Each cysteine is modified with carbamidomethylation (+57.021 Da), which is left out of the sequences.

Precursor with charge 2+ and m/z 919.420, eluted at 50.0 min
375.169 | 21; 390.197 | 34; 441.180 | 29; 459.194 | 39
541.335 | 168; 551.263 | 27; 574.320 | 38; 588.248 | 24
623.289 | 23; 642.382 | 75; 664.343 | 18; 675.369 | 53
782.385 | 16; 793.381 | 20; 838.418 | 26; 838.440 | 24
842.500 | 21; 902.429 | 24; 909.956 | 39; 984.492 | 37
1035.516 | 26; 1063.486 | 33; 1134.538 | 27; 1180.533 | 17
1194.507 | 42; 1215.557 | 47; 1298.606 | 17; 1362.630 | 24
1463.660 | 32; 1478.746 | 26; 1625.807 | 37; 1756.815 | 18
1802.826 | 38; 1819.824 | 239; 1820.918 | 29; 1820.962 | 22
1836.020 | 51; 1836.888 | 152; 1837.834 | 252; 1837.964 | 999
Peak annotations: y3 +ENK (390.197), y5 +AI (574.320), y6 +T (675.369), y7 +Y (838.440), y10 +DDF (1215.557), y11 +F (1362.630), y12 +T (1463.660), b3 +QM(ox)V (375.169), b5 +TF (623.289), b4-NH3 (459.194), prec (1837.834)
Peptide matches: {"QM(ox)VTFDDFYTAIENK": "strong, 90%"}
Modified residues: oxidation on M2
Share of listed intensity explained: 20%
Bonds covered: 7 of 14
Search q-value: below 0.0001
Source protein: Acyl carrier protein (D1631_04610, A0A3M7TKD2)
Protein's organism: Chryseobacterium nematophagum
Precursor neutral mass: 1836.825 Da

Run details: Species sampled: Chryseobacterium nematophagum. The sample: material: culture supernatant (secreted proteins); time: overnight culture; extract: TCA precipitation. Protease for the digest: trypsin. The data come from timsTOF HT.